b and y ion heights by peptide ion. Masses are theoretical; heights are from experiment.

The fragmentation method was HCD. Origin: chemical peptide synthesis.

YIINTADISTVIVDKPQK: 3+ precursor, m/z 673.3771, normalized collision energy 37
147.113 82 y1
275.171 77 y2
277.155 640 b2
357.711 17 y6^2
372.224 999 y3
390.239 38 b3
414.253 42 y7^2
463.787 9 y8^2
500.319 655 y4
504.282 27 b4
514.311 29 y9^2
557.827 35 y10^2
605.329 31 b5
614.369 20 y11^2
615.346 394 y5
671.882 26 y12^2
676.366 16 b6
707.401 28 y13^2
714.414 446 y6
757.925 26 y14^2
791.393 92 b7
814.946 27 y15^2
827.499 543 y7
871.488 15 y16^2
904.477 18 b8
926.567 180 y8
1027.615 166 y9
1114.647 376 y10
1227.731 95 y11
1342.758 101 y12
1413.795 48 y13
1514.842 24 y14

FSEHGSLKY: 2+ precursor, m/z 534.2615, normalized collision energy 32
182.081 770 y1
235.108 165 b2
310.176 456 y2
352.690 235 y6^2
364.150 17 b3
417.211 123 y7^2
423.260 32 y3
443.725 266 b8^2
460.727 397 y8^2
501.209 283 b4
510.292 59 y4
558.231 259 b5
567.314 321 y5
645.263 749 b6
704.373 421 y6
758.347 999 b7
833.415 190 y7
886.442 223 b8
920.447 277 y8

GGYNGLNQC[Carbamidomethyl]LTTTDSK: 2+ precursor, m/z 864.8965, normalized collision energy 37
115.050 22 b2
147.113 191 y1
234.145 999 y2
278.114 379 b3
349.172 436 y3
392.156 79 b4
449.178 127 b5
450.219 558 y4
527.248 20 y9^2
551.267 683 y5
652.315 822 y6
765.399 329 y7
925.430 457 y8
1053.488 93 y9
1167.531 292 y10
1280.615 29 y11
1337.637 65 y12

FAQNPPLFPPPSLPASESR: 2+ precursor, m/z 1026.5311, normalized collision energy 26
175.119 3 y1
219.113 5 b2
262.151 19 y2
347.171 31 b3
391.194 3 y3
461.214 82 b4
558.267 41 b5
569.299 62 y11^2
646.315 112 y6
747.901 6 y14^2
759.400 16 y7
768.404 57 b7
796.428 862 y15^2
846.432 4 y8
853.449 74 y16^2
915.472 474 b8
917.478 31 y17^2
943.484 20 y9
1012.525 25 b9
1040.537 79 y10
1109.578 4 b10
1137.590 999 y11
1284.658 120 y12
1397.742 4 y13
1406.747 15 b13
1494.795 63 y14
1591.848 49 y15

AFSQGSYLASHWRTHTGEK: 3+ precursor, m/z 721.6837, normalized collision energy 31
147.113 31 y1
219.113 264 b2
306.145 33 b3
333.177 71 y3
434.225 82 y4
571.283 23 y5
619.805 78 y10^2
655.323 112 y11^2
672.331 24 y6
711.865 109 y12^2
793.397 172 y13^2
828.432 86 y7
836.913 162 y14^2
865.413 999 b15^2
865.424 999 y15^2
929.453 146 y16^2
972.969 784 y17^2
1014.512 79 y8
1151.570 74 y9
1238.603 33 y10
1309.640 32 y11

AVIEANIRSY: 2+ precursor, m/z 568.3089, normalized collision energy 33
171.113 373 b2
182.081 36 y1
269.113 39 y2
284.197 95 b3
362.193 3 y6^2
413.239 39 b4
425.214 130 y3
426.714 3 y7^2
483.256 35 y8^2
484.277 7 b5
538.298 104 y4
598.320 7 b6
652.341 267 y5
711.404 4 b7
723.378 892 y6
852.421 999 y7
867.505 25 b8
954.537 4 b9
965.505 637 y8
1064.573 11 y9

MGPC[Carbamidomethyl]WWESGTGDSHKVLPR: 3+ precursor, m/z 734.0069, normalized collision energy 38
175.119 539 y1
189.069 137 b2
272.172 943 y2
286.122 249 b3
375.243 141 y6^2
385.256 887 y3
418.759 216 y7^2
446.153 43 b4
484.324 932 y4
504.783 147 y9^2
555.307 127 y10^2
583.817 262 y11^2
612.419 999 y5
627.333 633 y12^2
632.232 37 b5
691.855 330 y13^2
749.478 319 y6
784.894 344 y14^2
836.510 650 y7
877.934 122 y15^2
951.537 110 y8
1008.559 361 y9
1109.606 156 y10
1166.628 319 y11
1253.660 590 y12
1382.702 340 y13
1568.782 62 y14

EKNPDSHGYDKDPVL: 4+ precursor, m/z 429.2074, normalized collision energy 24
132.102 999 y1
231.170 17 y2
258.145 38 b2
286.176 169 y5^2
372.188 60 b3
448.214 141 y12^3
462.869 37 b12^3
486.228 145 y13^3
495.220 145 b13^3
528.243 341 b14^3
565.777 55 y10^2
584.267 38 b5
636.286 52 b11^2
693.800 88 b12^2
742.326 34 b13^2

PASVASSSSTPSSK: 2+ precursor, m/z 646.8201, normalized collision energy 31
147.113 77 y1
169.097 435 b2
234.145 77 y2
256.129 440 b3
355.198 286 b4
418.230 506 y4
426.235 166 b5
513.267 63 b6
519.277 65 y5
606.309 45 y6
693.341 190 y7
780.373 399 y8
867.405 751 y9
938.443 999 y10
1037.511 185 y11
1124.543 639 y12
1195.580 220 y13

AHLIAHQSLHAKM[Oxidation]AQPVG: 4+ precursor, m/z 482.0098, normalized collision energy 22
175.108 29 y2
209.103 287 b2
272.160 363 y3
322.187 149 b3
370.205 41 b10^3
386.217 58 b7^2
393.884 13 b11^3
429.733 37 b8^2
435.271 32 b4
485.594 13 b13^3
486.275 28 b9^2
506.309 39 b5
509.273 38 b14^3
551.960 999 b15^3
554.804 51 b10^2
572.979 33 y16^3
584.310 78 b16^3
590.323 53 b11^2
617.333 32 b17^3
643.367 13 b6
654.370 13 b12^2
746.387 18 y7
763.406 13 b14^2
817.424 13 y8
827.436 12 b15^2

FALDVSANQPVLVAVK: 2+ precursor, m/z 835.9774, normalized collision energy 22
147.113 156 y1
219.113 188 b2
246.181 104 y2
317.218 614 y3
332.197 133 b3
416.287 197 y4
447.224 339 b4
529.371 89 y5
546.292 413 b5
633.324 142 b6
670.383 36 y13^2
704.361 116 b7
725.492 469 y7
726.925 266 y14^2
853.551 158 y8
946.463 220 b9
967.594 418 y9
1038.631 320 y10
1125.663 999 y11
1142.584 56 b11
1224.731 183 y12
1255.668 79 b12
1339.758 179 y13
1354.737 170 b13
1425.774 58 b14
1524.842 39 b15

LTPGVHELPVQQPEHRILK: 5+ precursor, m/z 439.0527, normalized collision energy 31
147.113 213 y1
187.144 999 y3^2
215.139 640 b2
260.197 120 y2
298.184 92 y7^3
303.174 417 b6^2
333.724 180 y5^2
367.695 36 b7^2
373.281 39 y3
398.245 41 y6^2
424.237 136 b8^2
446.772 847 y7^2
448.930 206 y11^3
472.764 60 b9^2
510.801 15 y8^2
529.382 157 y4
574.830 138 y9^2
575.325 119 y14^3
605.341 164 b6
624.365 154 y10^2
666.441 461 y5
672.891 517 y11^2
729.433 43 y12^2
734.383 83 b7
793.954 14 y13^2
795.484 193 y6
847.467 110 b8
862.484 13 y14^2
892.536 739 y7
1020.595 120 y8
1043.588 12 b10
1148.653 65 y9